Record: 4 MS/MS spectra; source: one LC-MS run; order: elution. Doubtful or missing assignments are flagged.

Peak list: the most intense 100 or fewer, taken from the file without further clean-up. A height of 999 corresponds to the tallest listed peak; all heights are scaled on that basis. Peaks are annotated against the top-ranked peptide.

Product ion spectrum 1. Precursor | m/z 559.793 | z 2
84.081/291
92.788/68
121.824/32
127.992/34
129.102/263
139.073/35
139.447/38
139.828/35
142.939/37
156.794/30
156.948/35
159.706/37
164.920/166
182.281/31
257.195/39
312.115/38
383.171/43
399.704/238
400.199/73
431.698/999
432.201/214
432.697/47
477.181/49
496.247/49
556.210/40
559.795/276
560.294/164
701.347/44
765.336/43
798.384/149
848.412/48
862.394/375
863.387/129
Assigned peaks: 765.336 is y6, 383.171 is y6^2+, 862.394 is y7 +P, 431.698 is y7^2+, 257.195 is b2 +KK, 559.795 is prec^2+, 84.081 is imm. K-NH3, 432.201 is y7^2+ 13C, 560.294 is prec^2+ 13C
Best hit: KKPPM(+15.99)NSMR(+14.02) (confidence 50%); KKPPMNSM(+15.99)R(+14.02) (confidence 25%)
The doubt is over which residue is modified.

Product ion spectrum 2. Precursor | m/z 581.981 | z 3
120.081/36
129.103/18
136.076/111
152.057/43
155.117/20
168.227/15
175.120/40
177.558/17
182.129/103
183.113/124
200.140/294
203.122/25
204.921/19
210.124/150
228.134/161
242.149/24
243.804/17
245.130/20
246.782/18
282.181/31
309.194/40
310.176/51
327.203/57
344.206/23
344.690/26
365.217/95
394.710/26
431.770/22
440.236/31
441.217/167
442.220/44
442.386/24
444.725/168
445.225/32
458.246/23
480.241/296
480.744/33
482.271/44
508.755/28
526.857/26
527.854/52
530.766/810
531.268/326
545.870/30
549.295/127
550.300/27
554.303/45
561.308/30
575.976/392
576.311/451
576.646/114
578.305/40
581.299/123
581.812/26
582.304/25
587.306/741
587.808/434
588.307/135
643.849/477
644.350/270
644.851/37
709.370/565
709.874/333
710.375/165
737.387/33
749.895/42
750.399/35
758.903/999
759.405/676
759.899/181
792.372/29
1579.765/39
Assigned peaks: 175.120 is y1 +R, 444.725 is y11^2+, 480.241 is y12^2+ +A, 530.766 is y13^2+ +T, 587.306 is y14^2+ +L, 643.849 is y15^2+ +L, 709.370 is y16^2+ +M, 758.903 is y17^2+ +V, 228.134 is b2 +QV, 327.203 is b3 +V, 458.246 is b4 +M, 578.305 is y14-H2O^2+, 749.895 is y17-H2O^2+, 210.124 is b2-H2O, 309.194 is b3-H2O, 310.176 is b3-NH3, 440.236 is b4-H2O, 441.217 is b4-NH3, 554.303 is b5-NH3, 200.140 is a2, 575.976 is prec-H2O^3+, 245.130 is int. ML, 442.220 is b4-NH3 13C, 445.225 is y11^2+ 13C, 480.744 is y12^2+ 13C, 531.268 is y13^2+ 13C, 576.311 is prec-H2O^3+ 13C, 576.646 is prec-H2O^3+ 13C2, 587.808 is y14^2+ 13C, 588.307 is y14^2+ 13C2, 644.350 is y15^2+ 13C, 644.851 is y15^2+ 13C2, 709.874 is y16^2+ 13C, 710.375 is y16^2+ 13C2, 750.399 is y17-H2O^2+ 13C, 759.405 is y17^2+ 13C, 759.899 is y17^2+ 13C2
Best hit: QVVMLLTAGSGGR(+14.02)GGGGGR (confidence 90%)

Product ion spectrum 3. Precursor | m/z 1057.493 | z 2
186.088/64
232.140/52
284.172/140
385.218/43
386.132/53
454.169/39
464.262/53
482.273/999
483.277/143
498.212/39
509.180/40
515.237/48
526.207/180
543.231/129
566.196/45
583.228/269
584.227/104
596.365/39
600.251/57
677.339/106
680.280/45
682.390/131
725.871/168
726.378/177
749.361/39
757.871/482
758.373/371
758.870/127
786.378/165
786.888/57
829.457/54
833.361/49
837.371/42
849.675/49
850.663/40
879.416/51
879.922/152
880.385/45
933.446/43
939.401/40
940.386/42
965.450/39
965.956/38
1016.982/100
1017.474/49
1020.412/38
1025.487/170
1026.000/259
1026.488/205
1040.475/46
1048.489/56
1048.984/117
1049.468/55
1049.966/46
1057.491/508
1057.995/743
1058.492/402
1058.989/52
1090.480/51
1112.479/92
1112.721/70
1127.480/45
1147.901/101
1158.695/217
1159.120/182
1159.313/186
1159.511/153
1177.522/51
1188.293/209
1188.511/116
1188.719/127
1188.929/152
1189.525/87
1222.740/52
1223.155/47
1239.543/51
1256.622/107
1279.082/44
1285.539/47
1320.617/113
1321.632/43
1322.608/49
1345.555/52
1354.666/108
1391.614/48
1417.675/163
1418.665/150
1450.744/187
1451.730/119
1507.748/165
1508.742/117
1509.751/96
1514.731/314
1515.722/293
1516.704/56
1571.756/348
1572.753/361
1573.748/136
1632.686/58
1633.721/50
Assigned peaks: 284.172 is y2 +HK, 385.218 is y3 +T, 482.273 is y4 +P, 682.390 is y6 +SI, 829.457 is y7 +F, 1320.617 is y12, 1417.675 is y13 +P, 1514.731 is y14 +P, 757.871 is y14^2+, 1571.756 is y15 +G, 786.378 is y15^2+, 879.416 is y16^2+ +W, 186.088 is b2 +GQ, 543.231 is b5 +GNW, 600.251 is b6 +G, 1285.539 is b13, 1632.686 is b16 +FSI, 464.262 is y4-H2O, 1256.622 is y12-CH4SO, 725.871 is y14-CH4SO^2+, 749.361 is y14-NH3^2+, 1507.748 is y15-CH4SO, 526.207 is b5-NH3, 583.228 is b6-NH3, 680.280 is b7-NH3, 833.361 is b9-H2O, 1020.412 is b11-NH3, 515.237 is a5, 1025.487 is prec-CH4SO^2+, 1048.489 is prec-H2O^2+, 1048.984 is prec-NH3^2+, 1057.491 is prec^2+, 483.277 is y4 13C, 584.227 is b6-NH3 13C, 726.378 is y14-CH4SO^2+ 13C, 758.373 is y14^2+ 13C, 758.870 is y14^2+ 13C2, 1057.995 is prec^2+ 13C, 1058.492 is prec^2+ 13C2, 1058.989 is prec^2+ 13C3, 1508.742 is y15-CH4SO 13C, 1509.751 is y15-CH4SO 13C2, 1515.722 is y14 13C, 1572.753 is y15 13C, 1573.748 is y15 13C2
Best hit: GQGNWGPPGGEM(+15.99)TFSIPTHK (confidence 99%)

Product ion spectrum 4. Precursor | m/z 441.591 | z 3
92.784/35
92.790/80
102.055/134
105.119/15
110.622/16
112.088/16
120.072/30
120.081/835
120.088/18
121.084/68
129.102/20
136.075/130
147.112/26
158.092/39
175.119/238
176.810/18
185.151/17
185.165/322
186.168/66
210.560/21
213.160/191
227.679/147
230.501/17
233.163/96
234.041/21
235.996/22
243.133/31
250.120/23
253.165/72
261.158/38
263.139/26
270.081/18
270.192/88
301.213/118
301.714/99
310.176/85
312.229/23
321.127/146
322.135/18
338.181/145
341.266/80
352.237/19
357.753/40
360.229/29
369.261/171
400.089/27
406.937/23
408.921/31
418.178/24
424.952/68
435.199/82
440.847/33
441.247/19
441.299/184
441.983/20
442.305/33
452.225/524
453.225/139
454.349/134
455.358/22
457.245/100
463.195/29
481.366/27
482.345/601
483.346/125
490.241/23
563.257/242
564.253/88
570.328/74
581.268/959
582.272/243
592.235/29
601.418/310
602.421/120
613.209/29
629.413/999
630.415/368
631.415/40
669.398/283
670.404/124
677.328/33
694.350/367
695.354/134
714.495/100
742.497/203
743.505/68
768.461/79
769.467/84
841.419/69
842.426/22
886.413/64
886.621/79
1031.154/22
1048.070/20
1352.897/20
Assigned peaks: 175.119 is y1 +R, 338.181 is y2 +Y, 452.225 is y3 +N, 581.268 is y4 +E, 694.350 is y5 +L, 841.419 is y6 +F, 270.192 is b2 +LR, 369.261 is b3 +V, 482.345 is b4 +I, 629.413 is b5 +F, 742.497 is b6 +L, 158.092 is y1-NH3, 435.199 is y3-NH3, 563.257 is y4-H2O, 677.328 is y5-NH3, 253.165 is b2-NH3, 352.237 is b3-NH3, 233.163 is b4-NH3^2+, 341.266 is a3, 454.349 is a4, 601.418 is a5, 243.133 is int. LE, 261.158 is int. IF, 360.229 is int. VIF, 102.055 is imm. E, 112.088 is imm. R-NH3, 120.081 is imm. F, 136.075 is imm. Y, 121.084 is imm. F 13C, 453.225 is y3 13C, 483.346 is b4 13C, 582.272 is y4 13C, 602.421 is a5 13C, 630.415 is b5 13C, 631.415 is b5 13C2, 695.354 is y5 13C, 743.505 is b6 13C, 842.426 is y6 13C
Best hit: LRVIFLENYR (confidence 99%)
Likely also present: IVVLFYK/2 at m/z 441.28, with 147.112 is y1, 213.160 is b2, 310.176 is y2, 312.229 is b3, 457.245 is y3, 570.328 is y4, 669.398 is y5, 768.461 is y6

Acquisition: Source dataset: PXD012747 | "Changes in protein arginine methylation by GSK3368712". Source organism: Homo sapiens. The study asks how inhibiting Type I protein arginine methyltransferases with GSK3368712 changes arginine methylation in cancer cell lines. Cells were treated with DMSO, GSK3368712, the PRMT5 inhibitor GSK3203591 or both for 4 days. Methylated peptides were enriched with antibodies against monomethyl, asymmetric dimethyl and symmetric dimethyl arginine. The sample was digested using trypsin. The technique used to fragment the peptides was HCD.